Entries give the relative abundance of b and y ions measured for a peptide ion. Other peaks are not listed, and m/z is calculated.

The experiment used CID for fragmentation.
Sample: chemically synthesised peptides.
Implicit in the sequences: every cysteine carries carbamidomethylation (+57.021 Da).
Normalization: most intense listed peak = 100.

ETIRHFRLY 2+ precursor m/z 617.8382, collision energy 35
182.081	2	y1
231.098	1	b2
295.165	5	y2
299.671	1	y4++
319.174	2	b5++
344.182	1	b3
368.200	6	y5++
392.709	2	b6++
446.251	5	y6++
451.266	10	y3
470.759	83	b7++
500.283	22	b4
502.793	8	y7++
527.301	60	b8++
553.317	100	y8++
598.335	23	y4
637.342	8	b5
735.394	54	y5
784.410	8	b6
891.495	1	y6
940.511	1	b7
1004.579	1	y7
1053.595	1	b8
1105.626	1	y8

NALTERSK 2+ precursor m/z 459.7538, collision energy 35
147.113	2	y1
186.087	15	b2
234.145	3	y2
260.148	1	y4++
299.171	29	b3
310.672	2	y5++
343.185	1	b6++
367.214	38	y6++
386.701	1	b7++
390.246	17	y3
400.219	7	b4
402.732	29	y7++
519.289	18	y4
529.262	2	b5
620.336	100	y5
685.363	4	b6
733.420	56	y6
772.395	6	b7
804.457	2	y7

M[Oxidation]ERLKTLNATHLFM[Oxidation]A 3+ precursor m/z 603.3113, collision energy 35
217.097	1	b3++
237.090	11	y2
277.085	1	b2
337.686	1	b5++
368.178	1	y6++
384.159	8	y3
388.210	2	b6++
433.186	2	b3
444.752	3	b7++
460.718	1	y8++
497.243	5	y4
501.774	3	b8++
517.260	2	y9++
537.292	5	b9++
546.270	9	b4
567.784	19	y10++
631.832	1	y11++
634.302	2	y5
656.346	26	b11++
674.365	9	b5
688.374	1	y12++
712.888	63	b12++
735.349	3	y6
766.424	4	y13++
775.413	2	b6
786.422	100	b13++
806.387	3	y7
859.939	3	b14++
888.497	1	b7
920.429	6	y8
1002.540	1	b8
1033.514	1	y9
1073.577	1	b9
1134.561	1	y10
1174.625	1	b10
1262.656	1	y11
1424.768	1	b12

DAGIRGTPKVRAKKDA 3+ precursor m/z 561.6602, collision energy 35
167.092	1	y3++
187.071	5	b2
205.082	5	y2
231.140	1	y4++
244.093	5	b3
257.143	1	b5++
333.177	7	y3
336.177	1	b7++
357.177	2	b4
384.704	1	b8++
394.243	3	y7++
458.290	2	y8++
461.272	7	y4
498.285	9	b10++
506.817	11	y9++
513.278	10	b5
532.309	100	y5
570.299	1	b6
576.336	8	b11++
585.851	3	y11++
611.854	4	b12++
663.902	6	y12++
671.347	11	b7
675.902	58	b13++
688.410	5	y6
739.949	28	b14++
748.955	18	y14++
768.400	1	b8
784.473	1	y15++
787.478	6	y7
797.463	14	b15++
896.495	3	b9
915.573	1	y8
995.563	1	b10
1012.626	1	y9
1151.664	1	b11
1170.695	1	y11
1222.702	1	b12

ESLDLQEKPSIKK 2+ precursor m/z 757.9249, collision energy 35
217.082	2	b2
275.208	7	y2
330.166	5	b3
388.292	6	y3
415.261	14	y7++
445.193	16	b4
472.240	7	b8++
475.324	8	y4
479.290	6	y8++
535.832	39	y9++
558.277	10	b5
564.283	4	b10++
572.377	100	y5
593.346	31	y10++
649.888	14	y11++
684.872	46	b12++
686.336	18	b6
693.404	100	y12++
700.472	75	y6
815.378	20	b7
829.514	51	y7
943.473	14	b8
957.573	33	y8
1040.526	3	b9
1070.657	38	y9
1127.558	5	b10
1185.684	15	y10
1240.642	28	b11
1298.768	1	y11
1368.737	23	b12
1385.800	1	y12

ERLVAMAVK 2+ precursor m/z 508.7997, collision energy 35
147.113	7	y1
224.633	1	y4++
246.181	13	y2
260.152	1	y5++
285.174	1	b5++
286.151	4	b2
309.686	1	y6++
317.218	8	y3
350.694	2	b6++
366.228	1	y7++
386.213	9	b7++
399.235	2	b3
435.747	3	b8++
444.278	100	y8++
448.259	5	y4
498.303	5	b4
519.296	8	y5
569.341	8	b5
618.364	4	y6
700.381	22	b6
731.448	10	y7
771.418	81	b7
870.487	89	b8
887.549	2	y8

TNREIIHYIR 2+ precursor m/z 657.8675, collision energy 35
216.098	8	b2
288.203	12	y2
351.208	4	y5++
364.208	2	b6++
372.199	25	b3
407.750	2	y6++
432.738	59	b7++
451.266	32	y3
472.272	8	y7++
501.242	29	b4
514.270	100	b8++
550.322	26	y8++
588.325	73	y4
607.344	23	y9++
614.326	36	b5
701.409	52	y5
727.410	50	b6
814.493	66	y6
864.469	50	b7
943.536	79	y7
1027.532	34	b8
1099.637	3	y8
1140.616	90	b9

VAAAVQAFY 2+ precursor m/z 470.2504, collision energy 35
171.113	2	b2
182.081	68	y1
242.150	6	b3
313.187	16	b4
329.150	20	y2
400.187	36	y3
412.255	77	b5
528.245	78	y4
540.314	41	b6
611.351	22	b7
627.314	13	y5
698.351	3	y6
758.420	100	b8
769.388	4	y7
840.425	1	y8

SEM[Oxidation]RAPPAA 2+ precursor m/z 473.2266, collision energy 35
161.092	1	y2
217.082	4	b2
258.145	8	y3
296.131	1	b5++
344.658	6	b6++
355.198	65	y4
364.117	1	b3
365.189	2	y7++
393.184	21	b7++
426.235	4	y5
428.703	100	b8++
429.711	1	y8++
520.218	4	b4
582.336	3	y6
591.255	64	b5
688.308	9	b6
729.371	10	y7
785.361	1	b7
856.398	2	b8
858.414	1	y8

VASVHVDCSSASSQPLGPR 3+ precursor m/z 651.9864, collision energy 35
221.642	1	y4++
247.640	1	b5++
258.145	1	b3
270.169	6	y5++
272.172	3	y2
297.174	1	b6++
329.193	15	y3
334.198	1	y6++
357.213	1	b4
377.714	3	y7++
421.230	7	y8++
434.703	1	b8++
442.277	4	y4
456.749	4	y9++
478.219	2	b9++
494.272	2	b5
500.265	3	y10++
521.735	6	b10++
539.330	100	y5
543.781	6	y11++
557.253	18	b11++
593.341	5	b6
600.769	19	b12++
623.796	4	y12++
644.285	6	b13++
667.389	20	y6
681.309	5	y13++
708.315	90	b14++
708.367	90	b7
730.844	1	y14++
754.421	22	y7
756.841	3	b15++
799.373	4	y15++
813.383	28	b16++
841.453	31	y8
848.907	2	y16++
868.398	2	b8
890.420	1	b18++
892.423	5	y17++
912.490	8	y9
955.430	3	b9
999.522	2	y10
1042.462	4	b10
1086.554	1	y11
1113.499	7	b11
1200.531	2	b12
1287.563	1	b13
1415.622	4	b14

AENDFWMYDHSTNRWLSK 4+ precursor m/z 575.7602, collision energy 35
174.118	2	y3++
201.087	48	b2
230.475	11	y5+++
234.145	4	y2
267.158	2	y4++
268.489	11	y6+++
302.171	2	y7+++
315.130	6	b3
331.182	3	y8+++
345.208	1	y5++
347.229	2	y3
376.868	37	y9+++
402.230	5	y6++
415.211	5	y10+++
430.157	15	b4
469.565	38	y11+++
496.270	10	y8++
533.308	29	y4
564.799	45	y9++
589.911	3	b14+++
622.313	25	y10++
624.295	57	y14+++
655.251	4	b10++
662.637	40	y15+++
689.409	15	y5
689.632	15	b16+++
698.767	4	b11++
703.844	92	y11++
718.643	16	b17+++
749.291	12	b12++
763.305	14	b6
769.364	97	y12++
803.452	2	y6
806.312	7	b13++
862.404	100	y13++
884.363	1	b14++
894.345	3	b7
904.500	3	y7
935.938	68	y14++
977.402	7	b15++
991.532	1	y8
993.452	6	y15++
1033.944	2	b16++
1057.408	1	b8
1114.995	1	y17++
1128.591	1	y9
1172.435	1	b9
1243.618	1	y10
1406.681	1	y11

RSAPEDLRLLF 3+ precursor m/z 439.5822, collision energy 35
158.092	1	b3++
166.086	20	y1
206.619	1	b4++
244.140	1	b2
271.140	2	b5++
279.170	2	y2
315.178	2	b3
328.654	1	b6++
331.223	1	y5++
385.196	9	b7++
388.737	2	y6++
392.254	1	y3
412.230	4	b4
453.258	1	y7++
463.246	5	b8++
501.785	1	y8++
519.788	13	b9++
537.303	1	y9++
541.273	2	b5
548.355	3	y4
576.330	100	b10++
656.300	2	b6
661.440	1	y5
776.466	2	y6
905.509	1	y7